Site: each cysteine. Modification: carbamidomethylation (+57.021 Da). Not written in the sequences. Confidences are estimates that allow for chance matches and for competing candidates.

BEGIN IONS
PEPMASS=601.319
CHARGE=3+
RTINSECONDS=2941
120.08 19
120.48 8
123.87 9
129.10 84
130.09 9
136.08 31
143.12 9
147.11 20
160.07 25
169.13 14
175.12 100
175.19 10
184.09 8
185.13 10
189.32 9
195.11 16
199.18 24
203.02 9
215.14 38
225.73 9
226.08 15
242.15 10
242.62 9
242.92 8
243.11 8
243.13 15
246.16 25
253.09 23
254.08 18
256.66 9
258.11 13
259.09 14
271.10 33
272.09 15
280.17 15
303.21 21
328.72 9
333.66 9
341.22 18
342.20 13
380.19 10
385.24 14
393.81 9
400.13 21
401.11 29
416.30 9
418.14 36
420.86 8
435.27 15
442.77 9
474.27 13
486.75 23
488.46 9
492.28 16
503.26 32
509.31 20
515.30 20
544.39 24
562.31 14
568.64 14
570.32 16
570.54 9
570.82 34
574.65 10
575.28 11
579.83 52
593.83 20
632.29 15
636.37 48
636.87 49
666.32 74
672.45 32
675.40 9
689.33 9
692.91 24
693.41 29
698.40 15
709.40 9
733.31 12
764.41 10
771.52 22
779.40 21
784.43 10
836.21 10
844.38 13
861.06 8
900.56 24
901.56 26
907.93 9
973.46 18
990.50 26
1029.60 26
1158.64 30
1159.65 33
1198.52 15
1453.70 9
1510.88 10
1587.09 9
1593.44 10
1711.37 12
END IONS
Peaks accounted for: 175.12 is y1 +R | 303.21 is y2 +K | 416.30 is y3 +L | 544.39 is y4 +K | 672.45 is y5 +Q | 771.52 is y6 +V | 900.56 is y7 +E | 1029.60 is y8 +E | 515.30 is y8++ | 1158.64 is y9 +E | 579.83 is y9++ | 636.37 is y10++ +I | 692.91 is y11++ +L | 418.14 is b3 +[+43.0058]-N[+0.9840]QM | 570.82 is y9-H2O++ | 400.13 is b3-H2O | 401.11 is b3-NH3 | 636.87 is y10++ M+1 | 693.41 is y11++ M+1 | 901.56 is y7 M+1 | 1159.65 is y9 M+1
Call: [+43.0058]-N[+0.9840]QMLIEEEVQKLKR
Confidence: tentative, 55%
Other candidates: [+43.0058]-NQ[+0.9840]MLIEEEVQKLKR (tentative, 45%)
Positional isomers that this scan does not fully resolve.
Protein match: Ubiquitin carboxyl-terminal hydrolase isozyme L5 (UCHL5, Q9Y5K5)
Position in protein: 267-280
Observed mass: 1800.935 Da

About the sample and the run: Material from Homo sapiens was analysed. Proteolysis: trypsin. Frag. method: HCD.